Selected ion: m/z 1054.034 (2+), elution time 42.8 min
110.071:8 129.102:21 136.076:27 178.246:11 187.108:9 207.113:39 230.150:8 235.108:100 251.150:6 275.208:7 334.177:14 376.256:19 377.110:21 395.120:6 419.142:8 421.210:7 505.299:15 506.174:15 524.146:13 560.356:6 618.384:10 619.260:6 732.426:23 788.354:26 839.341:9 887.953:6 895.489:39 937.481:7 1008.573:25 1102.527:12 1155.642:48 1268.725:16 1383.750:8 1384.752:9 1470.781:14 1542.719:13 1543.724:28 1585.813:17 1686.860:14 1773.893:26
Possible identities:
1. YAVSTDSDIFLYNLETKK (0.99)
Modifications: none
Chemical formula: C96H147N21O32
Calculated mass: 2106.0521 Da
Explained intensity: 74%
Assignments:
y1-18: 129.102
immonium Y: 136.076
int. VS: 187.108
a2: 207.113
int. TK: 230.150
b2: 235.108
y2: 275.208
b3: 334.177
y3: 376.256
int. TDSD: 419.142
b4: 421.210
y4: 505.299
y5: 618.384
y6: 732.426
b8: 839.341
y7: 895.489
y8: 1008.573
y9: 1155.642
y10: 1268.725
y11: 1383.750
y11 M+1: 1384.752
y12: 1470.781
y13: 1585.813
y14: 1686.860
y15: 1773.893

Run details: The origin of the sample is Prevotella intermedia ATCC 25611 = DSM 20706. Conditions of this sample: strain: ATCC 25611. Enzyme: trypsin. The measurements were made on Orbitrap Fusion Lumos.